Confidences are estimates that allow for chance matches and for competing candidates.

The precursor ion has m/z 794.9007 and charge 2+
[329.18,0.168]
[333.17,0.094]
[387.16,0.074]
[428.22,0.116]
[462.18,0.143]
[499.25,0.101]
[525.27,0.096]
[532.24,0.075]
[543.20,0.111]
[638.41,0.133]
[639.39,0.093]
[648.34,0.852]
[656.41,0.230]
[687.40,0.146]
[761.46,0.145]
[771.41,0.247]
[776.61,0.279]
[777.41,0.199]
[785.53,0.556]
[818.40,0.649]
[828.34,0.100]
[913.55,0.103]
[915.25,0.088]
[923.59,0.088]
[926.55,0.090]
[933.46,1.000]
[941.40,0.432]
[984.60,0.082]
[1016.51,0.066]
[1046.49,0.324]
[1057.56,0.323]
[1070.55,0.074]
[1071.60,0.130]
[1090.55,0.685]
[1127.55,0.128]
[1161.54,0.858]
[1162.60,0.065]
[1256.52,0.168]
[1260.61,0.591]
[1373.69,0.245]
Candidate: SQIVDIDGIWEGTR (high)
Mods: none
Formula: C69H109N19O24
Precursor error: -1.5 ppm
Measured neutral mass: 1587.787 Da
Peptide ends: one end was not made by the enzyme
Annotation: b3 329.18; y3 333.17; b4 428.22; y4 462.18; b5-H2O 525.27; b5 543.20; b6-H2O 638.41; y5 648.34; b6 656.41; y12²⁺ 687.40; y6 761.46; b7 771.41; precursor-H2O²⁺ 785.53; y7 818.40; b8 828.34; y8 933.46; b9 941.40; y9 1046.49; b10 1127.55; y10 1161.54; y10 iso1 1162.60; b11 1256.52; y11 1260.61; y12 1373.69

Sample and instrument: Proteolysis was carried out with trypsin. Measured on LTQ Orbitrap Velos (CID). Fragment m/z values are accurate only to about 0.5.